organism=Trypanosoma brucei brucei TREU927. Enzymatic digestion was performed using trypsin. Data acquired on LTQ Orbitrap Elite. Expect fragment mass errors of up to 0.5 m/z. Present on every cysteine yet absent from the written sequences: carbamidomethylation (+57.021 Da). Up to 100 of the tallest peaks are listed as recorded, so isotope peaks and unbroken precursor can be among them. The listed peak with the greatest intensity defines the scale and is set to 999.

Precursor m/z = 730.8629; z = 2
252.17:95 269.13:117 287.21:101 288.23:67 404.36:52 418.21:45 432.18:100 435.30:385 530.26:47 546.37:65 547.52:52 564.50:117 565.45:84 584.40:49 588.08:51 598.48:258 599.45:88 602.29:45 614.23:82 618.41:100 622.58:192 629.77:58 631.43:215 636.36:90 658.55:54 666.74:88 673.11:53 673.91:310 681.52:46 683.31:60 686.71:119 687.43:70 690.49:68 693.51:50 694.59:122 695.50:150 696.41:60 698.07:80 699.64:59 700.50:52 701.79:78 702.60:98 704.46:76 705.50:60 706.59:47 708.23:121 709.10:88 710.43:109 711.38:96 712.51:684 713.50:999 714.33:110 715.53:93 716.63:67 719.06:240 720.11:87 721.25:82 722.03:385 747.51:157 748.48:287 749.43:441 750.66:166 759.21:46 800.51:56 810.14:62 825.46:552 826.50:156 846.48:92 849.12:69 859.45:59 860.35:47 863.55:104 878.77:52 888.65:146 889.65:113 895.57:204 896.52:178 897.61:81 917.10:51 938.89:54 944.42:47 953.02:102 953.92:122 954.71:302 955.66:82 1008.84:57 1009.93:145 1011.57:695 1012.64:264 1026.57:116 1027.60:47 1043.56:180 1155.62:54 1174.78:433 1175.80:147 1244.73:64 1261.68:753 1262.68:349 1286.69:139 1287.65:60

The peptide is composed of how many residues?
12 residues.

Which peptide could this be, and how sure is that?
AQSYGELNYFLR [0.99]

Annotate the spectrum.
435.30 (y3+), 598.48 (y4+), 712.51 (y5+), 825.46 (y6+), 954.71 (y7+), 1011.57 (y8+), 1174.78 (y9+), 588.08 (y9++), 1261.68 (y10+), 631.43 (y10++), 287.21 (b3+), 636.36 (b6+), 749.43 (b7+), 863.55 (b8+), 1026.57 (b9+), 1286.69 (b11+), 1244.73 (y10-NH3+), 269.13 (b3-H2O+), 432.18 (b4-H2O+), 618.41 (b6-H2O+), 846.48 (b8-NH3+), 1155.62 (b10-H2O+), 695.50 (y11++ or y5-NH3+), 722.03 (parent-H2O++), 599.45 (y4+ M+1), 826.50 (y6+ M+1), 955.66 (y7+ M+1), 1012.64 (y8+ M+1), 1027.60 (b9+ M+1), 1175.80 (y9+ M+1), 1262.68 (y10+ M+1), 1287.65 (b11+ M+1)

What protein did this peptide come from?
Kinetoplast ribosomal PPR-repeat containing protein 3 (Tb04.3I12.210, Q583F7), residues 439 to 450.

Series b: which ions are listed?
b3, b6, b7, b8, b9 and b11.

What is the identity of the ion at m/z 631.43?
Peak at m/z 631.43, assigned y10++: the last 10 residues (SYGELNYFLR), charge 2+.

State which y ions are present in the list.
y3, y4, y5, y6, y7, y8, y9 and y10.